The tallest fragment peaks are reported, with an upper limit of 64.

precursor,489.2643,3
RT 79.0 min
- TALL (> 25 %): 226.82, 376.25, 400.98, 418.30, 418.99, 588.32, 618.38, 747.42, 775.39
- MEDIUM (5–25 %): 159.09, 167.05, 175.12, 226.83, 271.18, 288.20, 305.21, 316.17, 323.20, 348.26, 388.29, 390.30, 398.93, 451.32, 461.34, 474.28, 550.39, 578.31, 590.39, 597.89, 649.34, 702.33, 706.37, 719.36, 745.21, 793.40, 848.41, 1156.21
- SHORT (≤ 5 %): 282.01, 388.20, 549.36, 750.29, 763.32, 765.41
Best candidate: [TMTpro]-LAEEMNWIR
Certainty: 0.99
Mods: a TMTpro tag on the N-terminus
Molecular formula: C59[13C]7H105N15[15N]2O18S
Monoisotopic mass: 1464.7720 Da
Intensity explained: 37%
Backbone bonds with an ion: 7 of 8
Labelled peaks:
mz,ion
175.12,y1
288.20,y2
474.28,y3
588.32,y4
719.36,y5
848.41,y6
418.30,b1
618.38,b3
747.42,b4
271.18,y2-NH3
702.33,y5-NH3
390.30,a1
461.34,a2
590.39,a3
159.09,imm W
305.21,intact tag

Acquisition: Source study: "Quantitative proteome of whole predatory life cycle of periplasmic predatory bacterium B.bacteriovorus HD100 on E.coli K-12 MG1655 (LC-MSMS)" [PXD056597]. The sample was sourced from Bdellovibrio bacteriovorus HD100. Sample details: strain: HD100 and K-12 MG1655; material: cell pellet; genotype: wild type; medium: Ca/HEPES buffer. The peptides come from proteins digested with trypsin. The instrument was Orbitrap Fusion Lumos.